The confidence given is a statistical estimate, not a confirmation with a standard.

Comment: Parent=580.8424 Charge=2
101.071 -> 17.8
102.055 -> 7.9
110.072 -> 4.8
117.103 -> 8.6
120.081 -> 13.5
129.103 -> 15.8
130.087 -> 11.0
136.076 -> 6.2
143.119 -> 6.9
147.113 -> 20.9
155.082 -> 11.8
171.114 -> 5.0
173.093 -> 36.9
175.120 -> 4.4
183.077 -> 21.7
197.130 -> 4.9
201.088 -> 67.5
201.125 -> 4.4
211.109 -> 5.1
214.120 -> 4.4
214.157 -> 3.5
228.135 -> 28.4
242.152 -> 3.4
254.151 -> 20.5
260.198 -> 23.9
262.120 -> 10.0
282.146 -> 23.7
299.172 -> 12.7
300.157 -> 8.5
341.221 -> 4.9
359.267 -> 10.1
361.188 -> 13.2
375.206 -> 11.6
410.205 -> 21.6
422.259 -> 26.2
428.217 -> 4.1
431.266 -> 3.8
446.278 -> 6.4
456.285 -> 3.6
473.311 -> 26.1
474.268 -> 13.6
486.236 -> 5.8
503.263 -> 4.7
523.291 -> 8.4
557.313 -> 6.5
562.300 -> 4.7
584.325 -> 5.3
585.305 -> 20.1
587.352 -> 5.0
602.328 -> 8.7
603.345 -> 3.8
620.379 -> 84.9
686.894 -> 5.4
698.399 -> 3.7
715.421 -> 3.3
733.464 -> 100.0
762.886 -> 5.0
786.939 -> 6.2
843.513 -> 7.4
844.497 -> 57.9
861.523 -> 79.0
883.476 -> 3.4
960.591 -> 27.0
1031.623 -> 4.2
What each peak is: 101.071: imm Q, 102.055: a1, 120.081: imm F, 129.103: y1-H2O, 130.087: y1-NH3, 143.119: int AV-CO, 147.113: y1, 171.114: int AV, 173.093: a2, 183.077: b2-H2O, 201.088: b2, 214.120: int NV, 214.157: int QL-CO, 228.135: int VQ, 242.152: int QL, 260.198: y2, 262.120: int FN, 282.146: b3-H2O, 299.172: int AVQ, 300.157: b3, 341.221: int VQL, 359.267: y3, 361.188: int FNV, 375.206: int LFN, 410.205: b4-H2O, 428.217: b4, 431.266: y7++, 456.285: y4-NH3, 473.311: y4, 503.263: int QLFN, 523.291: b5-H2O, 620.379: y5, 733.464: y6, 844.497: y7-NH3, 861.523: y7, 883.476: b8-H2O, 960.591: y8, 1031.623: y9
Proposed peptide: EAVQLFNVLK
Reliability: 99%
Modified residues: none
Formula: C54H89N13O15
Intensity explained: 80%
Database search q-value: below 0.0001
From protein: Small ribosomal subunit protein uS4 (rps4, Q6LXN0)
Protein positions: 69-78
Protein's organism: Methanococcus maripaludis
Neutral mass: 1159.670 Da

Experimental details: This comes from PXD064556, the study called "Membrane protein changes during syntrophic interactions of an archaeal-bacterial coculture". Species in the dataset: Nitratidesulfovibrio vulgaris str. Hildenborough and Methanococcus maripaludis S2. Experimental condition: material: whole cells; medium: CCMA medium, anaerobic, 37 °C; time: stationary phase. Proteins were proteolysed with trypsin. MS2 spectra: HCD, acquired on Orbitrap Exploris 480.